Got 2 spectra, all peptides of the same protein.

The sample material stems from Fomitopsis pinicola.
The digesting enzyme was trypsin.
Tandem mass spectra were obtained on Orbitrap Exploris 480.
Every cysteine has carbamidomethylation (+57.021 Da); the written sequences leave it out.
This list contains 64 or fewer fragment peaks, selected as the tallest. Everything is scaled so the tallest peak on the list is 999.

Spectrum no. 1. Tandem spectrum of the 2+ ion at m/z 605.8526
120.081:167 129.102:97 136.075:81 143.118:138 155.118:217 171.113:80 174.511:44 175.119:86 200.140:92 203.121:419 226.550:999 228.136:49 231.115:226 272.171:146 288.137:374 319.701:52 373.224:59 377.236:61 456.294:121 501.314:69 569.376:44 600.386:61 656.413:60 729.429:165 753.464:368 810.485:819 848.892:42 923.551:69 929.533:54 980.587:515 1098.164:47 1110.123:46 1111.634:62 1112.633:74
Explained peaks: 175.119 -> y1 +R; 272.171 -> y2 +P; 456.294 -> y4 +AI; 569.376 -> y5 +I; 656.413 -> y6 +S; 753.464 -> y7 +P; 377.236 -> y7^2; 810.485 -> y8 +G; 923.551 -> y9 +I; 980.587 -> y10 +G; 1111.634 -> y11 +M; 231.115 -> b2 +VM; 288.137 -> b3 +G; 319.701 -> y6-H2O^2; 203.121 -> a2; 143.118 -> int GI-CO; 171.113 -> int GI; 228.136 -> int GIG; 1112.633 -> y11 M+1
Ranking:
1. VMGIGPSIAIPR (prob. 99%)

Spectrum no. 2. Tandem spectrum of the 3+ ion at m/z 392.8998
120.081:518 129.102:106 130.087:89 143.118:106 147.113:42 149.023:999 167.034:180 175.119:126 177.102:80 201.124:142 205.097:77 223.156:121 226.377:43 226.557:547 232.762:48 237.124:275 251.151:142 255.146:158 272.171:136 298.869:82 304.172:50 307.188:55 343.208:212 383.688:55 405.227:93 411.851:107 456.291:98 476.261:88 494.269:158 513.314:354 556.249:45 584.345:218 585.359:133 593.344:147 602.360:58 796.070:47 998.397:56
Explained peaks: 175.119 -> y1 +R; 272.171 -> y2 +P; 343.208 -> y3 +A; 456.291 -> y4 +L; 513.314 -> y5 +G; 584.345 -> y6 +A; 251.151 -> b2 +HI; 494.269 -> b5 +ATA; 593.344 -> b6 +V; 255.146 -> y2-NH3; 304.172 -> b3-H2O; 405.227 -> b4-H2O; 476.261 -> b5-H2O; 223.156 -> a2
Ranking:
1. HIATAVAGLAPR (prob. 99%)

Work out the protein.
3-ketoacyl-CoA thiolase (FOMPIDRAFT_1059682, S8FTH8, Fomitopsis schrenkii).

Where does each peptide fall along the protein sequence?
HIATAVAGLAPR (300-311), VMGIGPSIAIPR (312-323).

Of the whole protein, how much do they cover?
Coverage = 24/420 residues = 6%.